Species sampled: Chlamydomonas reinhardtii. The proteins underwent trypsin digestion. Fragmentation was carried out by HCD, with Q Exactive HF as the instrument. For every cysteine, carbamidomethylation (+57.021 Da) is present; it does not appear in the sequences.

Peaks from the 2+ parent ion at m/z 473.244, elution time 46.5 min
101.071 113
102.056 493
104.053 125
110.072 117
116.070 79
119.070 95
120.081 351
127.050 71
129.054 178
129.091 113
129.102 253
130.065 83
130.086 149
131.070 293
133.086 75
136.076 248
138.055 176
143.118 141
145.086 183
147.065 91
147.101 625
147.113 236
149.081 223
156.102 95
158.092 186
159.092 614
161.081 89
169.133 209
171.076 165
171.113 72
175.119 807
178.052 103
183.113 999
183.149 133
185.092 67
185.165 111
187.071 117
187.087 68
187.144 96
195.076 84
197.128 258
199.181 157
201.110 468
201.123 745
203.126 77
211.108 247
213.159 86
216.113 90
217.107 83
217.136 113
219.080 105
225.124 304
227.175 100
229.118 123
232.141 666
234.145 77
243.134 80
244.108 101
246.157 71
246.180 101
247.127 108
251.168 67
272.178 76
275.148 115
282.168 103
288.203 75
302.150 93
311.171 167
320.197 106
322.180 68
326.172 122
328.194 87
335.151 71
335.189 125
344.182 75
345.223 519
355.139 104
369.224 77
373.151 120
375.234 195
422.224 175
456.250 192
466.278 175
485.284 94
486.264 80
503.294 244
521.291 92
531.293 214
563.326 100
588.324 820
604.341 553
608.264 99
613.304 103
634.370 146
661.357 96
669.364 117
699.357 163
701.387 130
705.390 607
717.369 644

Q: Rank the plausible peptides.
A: EVEGWLGR
Probability correct: 0.90

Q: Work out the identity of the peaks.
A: 588.324 (y(5)); 175.119 (y(1)); 201.123 (a(2)); 232.141 (y(2)); 717.369 (y(6)); 159.092 (immonium W); 345.223 (y(3)); 102.056 (a(1)); 211.108 (b(2)-H2O); 158.092 (y(1)-NH3); 699.357 (y(6)-H2O); 229.118 (b(2)); 373.151 (int EGW); 355.139 (int EGW-H2O)

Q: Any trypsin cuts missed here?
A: There are none.

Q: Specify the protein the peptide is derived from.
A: Flagellar associated protein (CHLRE_16g654150v5, A0A2K3CT22), residues 17 to 24.